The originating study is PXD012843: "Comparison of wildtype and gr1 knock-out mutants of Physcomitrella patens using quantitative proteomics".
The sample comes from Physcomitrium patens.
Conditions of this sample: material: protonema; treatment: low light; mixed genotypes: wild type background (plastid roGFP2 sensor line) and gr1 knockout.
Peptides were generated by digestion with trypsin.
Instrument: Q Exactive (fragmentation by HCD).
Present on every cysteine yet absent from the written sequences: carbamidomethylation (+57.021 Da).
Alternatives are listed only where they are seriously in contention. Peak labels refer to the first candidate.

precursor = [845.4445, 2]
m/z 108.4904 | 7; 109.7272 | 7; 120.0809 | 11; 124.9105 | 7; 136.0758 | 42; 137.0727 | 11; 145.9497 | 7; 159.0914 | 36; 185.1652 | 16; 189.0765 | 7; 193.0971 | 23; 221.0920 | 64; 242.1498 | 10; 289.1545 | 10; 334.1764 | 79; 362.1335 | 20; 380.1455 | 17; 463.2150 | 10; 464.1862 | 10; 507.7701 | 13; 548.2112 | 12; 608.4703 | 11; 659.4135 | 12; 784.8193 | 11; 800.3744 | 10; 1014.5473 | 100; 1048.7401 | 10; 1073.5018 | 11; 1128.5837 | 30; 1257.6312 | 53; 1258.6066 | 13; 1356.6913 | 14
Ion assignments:
- y6, 659.4135
- y9 +PEE, 1014.5473
- y9²⁺, 507.7701
- y10 +N, 1128.5837
- y11 +E, 1257.6312
- y12 +V, 1356.6913
- b2 +GY, 221.0920
- b3 +L, 334.1764
- a2, 193.0971
- internal LQ, 242.1498
- imm(Y), 136.0758
Interpretation: GYLVENPEELQSALK
How sure: 90%
Monoisotopic mass: 1688.8621 Da
Precursor mass error: +7.3 ppm
Intensity explained: 63%
Backbone bonds with an ion: 6 of 14
Protein: 2-hydroxyacyl-CoA lyase (LOC112279961, A9TV75)
Organism: Physcomitrium patens
Measured neutral mass: 1688.874 Da
Order not shown by the fragments: G1-Y2, P7-E9, L10-K15